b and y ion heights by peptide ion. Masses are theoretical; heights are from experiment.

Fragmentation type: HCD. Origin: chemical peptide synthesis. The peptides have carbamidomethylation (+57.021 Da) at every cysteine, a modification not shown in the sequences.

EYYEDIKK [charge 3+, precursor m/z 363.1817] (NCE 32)
    147.113;79.00 (y1)
    194.650;52.98 (y3²⁺)
    252.163;10.00 (y4²⁺)
    275.208;100.00 (y2)
    293.113;36.01 (b2)
    316.684;6.00 (y5²⁺)
    388.292;46.00 (y3)
    398.216;28.00 (y6²⁺)
    456.177;3.00 (b3)
    503.319;73.00 (y4)
    632.361;87.99 (y5)
    795.425;9.00 (y6)

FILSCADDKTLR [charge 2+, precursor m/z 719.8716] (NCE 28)
    175.119;7.00 (y1)
    261.160;64.99 (b2)
    288.203;3.00 (y2)
    374.244;13.00 (b3)
    389.251;6.00 (y3)
    461.276;5.00 (b4)
    489.737;9.00 (y8²⁺)
    517.346;18.99 (y4)
    533.253;37.01 (y9²⁺)
    589.795;100.00 (y10²⁺)
    632.373;11.00 (y5)
    646.337;17.00 (y11²⁺)
    747.400;14.00 (y6)
    818.437;23.00 (y7)
    922.398;5.00 (b8)
    978.467;34.01 (y8)
    1065.499;73.00 (y9)
    1178.583;64.01 (y10)
    1264.624;1.00 (b11)

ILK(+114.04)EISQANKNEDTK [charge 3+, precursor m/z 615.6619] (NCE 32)
    147.113;17.00 (y1)
    227.175;21.00 (b2)
    248.160;100.00 (y2)
    356.224;8.00 (b5²⁺)
    363.187;10.00 (y3)
    367.688;1.00 (y6²⁺)
    424.709;3.00 (y7²⁺)
    460.228;4.00 (y8²⁺)
    469.313;26.00 (b3)
    492.230;6.00 (y4)
    524.257;3.00 (y9²⁺)
    567.773;22.00 (y10²⁺)
    598.356;11.00 (b4)
    606.273;20.00 (y5)
    624.315;17.00 (y11²⁺)
    688.836;50.00 (y12²⁺)
    711.440;5.00 (b5)
    734.368;16.00 (y6)
    798.472;2.00 (b6)
    799.413;5.00 (b13²⁺)
    809.905;97.02 (y13²⁺)
    848.411;20.00 (y7)
    866.447;43.99 (y14²⁺)
    919.448;24.00 (y8)
    926.531;1.00 (b7)
    1047.506;5.00 (y9)
    1134.539;26.00 (y10)
    1247.623;13.00 (y11)
    1376.665;7.00 (y12)

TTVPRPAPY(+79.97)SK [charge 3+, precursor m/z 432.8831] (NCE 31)
    147.113;5.00 (y1)
    203.103;11.00 (b2)
    234.145;6.00 (y2)
    449.713;3.00 (y7²⁺)
    477.174;3.00 (y3)
    498.239;100.00 (y8²⁺)
    547.773;54.00 (y9²⁺)
    574.227;18.01 (y4)
    598.297;18.01 (y10²⁺)
    645.264;2.00 (y5)
    742.317;14.00 (y6)
    995.471;8.00 (y8)

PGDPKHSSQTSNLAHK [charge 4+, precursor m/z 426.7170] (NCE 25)
    147.113;4.00 (y1)
    155.081;3.00 (b2)
    234.650;5.00 (y4²⁺)
    270.108;100.00 (b3)
    284.172;9.00 (y2)
    291.672;3.00 (y5²⁺)
    316.661;1.00 (b6²⁺)
    335.188;4.00 (y6²⁺)
    345.833;3.00 (b10³⁺)
    355.209;23.00 (y3)
    360.177;4.00 (b7²⁺)
    374.844;1.00 (b11³⁺)
    385.711;1.00 (y7²⁺)
    403.693;1.00 (b8²⁺)
    403.871;7.00 (y11³⁺)
    467.723;7.00 (b9²⁺)
    468.293;15.00 (y4)
    478.920;89.01 (y13³⁺)
    495.256;5.00 (b5)
    517.262;3.00 (y14³⁺)
    518.246;10.00 (b10²⁺)
    519.918;4.00 (b15³⁺)
    536.269;11.00 (y15³⁺)
    536.773;6.00 (y10²⁺)
    561.762;8.00 (b11²⁺)
    582.336;28.00 (y5)
    605.302;13.00 (y11²⁺)
    618.784;18.01 (b12²⁺)
    669.368;13.00 (y6)
    675.326;1.00 (b13²⁺)
    710.844;1.00 (b14²⁺)
    770.416;6.00 (y7)

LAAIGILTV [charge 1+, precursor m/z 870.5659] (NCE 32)
    185.128;11.00 (b2)
    219.134;10.00 (y2)
    256.166;30.00 (b3)
    332.218;6.00 (y3)
    369.250;8.00 (b4)
    426.271;100.00 (b5)
    539.355;50.98 (b6)
    652.439;6.00 (b7)
    753.487;3.00 (b8)

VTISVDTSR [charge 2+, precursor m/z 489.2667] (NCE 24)
    201.123;54.00 (b2)
    262.151;1.00 (y2)
    314.207;2.00 (b3)
    363.199;6.00 (y3)
    389.209;24.00 (y7²⁺)
    401.239;5.00 (b4)
    439.733;6.00 (y8²⁺)
    478.226;24.00 (y4)
    577.294;27.00 (y5)
    664.326;100.00 (y6)
    777.410;85.99 (y7)
    878.458;18.01 (y8)

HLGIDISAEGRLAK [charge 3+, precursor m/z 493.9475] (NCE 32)
    147.113;14.00 (y1)
    218.150;4.00 (y2)
    251.150;42.99 (b2)
    272.682;6.00 (y5²⁺)
    308.172;5.00 (b3)
    331.234;3.00 (y3)
    337.203;4.00 (y6²⁺)
    368.703;5.00 (b7²⁺)
    372.722;13.00 (y7²⁺)
    416.238;20.00 (y8²⁺)
    421.256;14.00 (b4)
    472.780;12.00 (y9²⁺)
    530.293;6.00 (y10²⁺)
    536.283;100.00 (b5)
    544.357;39.99 (y5)
    575.304;5.00 (b11²⁺)
    586.835;4.00 (y11²⁺)
    615.346;29.00 (y12²⁺)
    631.846;4.00 (b12²⁺)
    649.367;35.01 (b6)
    667.365;8.00 (b13²⁺)
    671.888;13.00 (y13²⁺)
    673.399;54.98 (y6)
    736.399;9.00 (b7)
    744.436;52.98 (y7)
    807.436;5.00 (b8)
    831.468;73.00 (y8)
    944.552;6.00 (y9)
    1059.579;9.00 (y10)

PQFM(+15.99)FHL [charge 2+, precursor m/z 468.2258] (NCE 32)
    132.102;16.00 (y1)
    226.119;93.02 (b2)
    269.161;100.00 (y2)
    373.187;24.00 (b3)
    402.679;12.00 (b6²⁺)
    416.229;34.01 (y3)
    520.222;21.00 (b4)
    563.265;20.00 (y4)
    667.291;18.01 (b5)
    710.333;56.01 (y5)
    804.350;7.00 (b6)
    838.392;27.00 (y6)

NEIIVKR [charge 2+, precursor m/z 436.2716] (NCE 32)
    175.119;26.00 (y1)
    244.093;56.98 (b2)
    258.187;5.00 (y4²⁺)
    303.214;12.00 (y2)
    314.729;8.00 (y5²⁺)
    357.177;21.00 (b3)
    379.250;2.00 (y6²⁺)
    402.282;41.99 (y3)
    515.366;100.00 (y4)
    628.450;87.01 (y5)
    757.493;9.00 (y6)

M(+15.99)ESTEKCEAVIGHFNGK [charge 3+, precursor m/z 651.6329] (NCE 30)
    147.113;17.00 (y1)
    204.134;7.00 (y2)
    277.085;31.01 (b2)
    301.656;13.00 (y5²⁺)
    318.177;14.00 (y3)
    330.167;13.00 (y6²⁺)
    364.117;11.00 (b3)
    386.709;23.00 (y7²⁺)
    436.243;4.00 (y8²⁺)
    465.246;31.01 (y4)
    506.192;18.01 (b8²⁺)
    541.710;34.01 (b9²⁺)
    602.305;25.00 (y5)
    616.298;5.00 (y11²⁺)
    659.326;100.00 (y6)
    680.346;11.00 (y12²⁺)
    772.410;79.98 (y7)
    795.391;18.01 (y14²⁺)
    838.907;48.00 (y15²⁺)
    871.478;33.01 (y8)
    903.428;7.00 (y16²⁺)
    942.516;18.01 (y9)
    1011.376;6.00 (b8)
    1082.413;21.00 (b9)
    1181.481;15.00 (b10)

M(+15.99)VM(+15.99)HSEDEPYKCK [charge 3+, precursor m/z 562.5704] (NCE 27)
    147.113;7.69 (y1)
    247.111;12.08 (b2)
    307.143;16.48 (y2)
    348.181;100.00 (y5²⁺)
    374.144;8.79 (b6²⁺)
    412.702;48.34 (y6²⁺)
    431.657;24.17 (b7²⁺)
    435.238;10.99 (y3)
    470.216;18.68 (y7²⁺)
    496.178;17.58 (b8²⁺)
    531.205;10.99 (b4)
    578.253;12.08 (y9²⁺)
    598.302;13.18 (y4)
    646.782;25.27 (y10²⁺)
    695.354;73.63 (y5)
    720.300;52.73 (y11²⁺)
    747.280;13.18 (b6)
    769.834;12.08 (y12²⁺)
    824.397;5.49 (y6)
    862.307;58.25 (b7)
    939.424;9.89 (y7)
    991.350;43.95 (b8)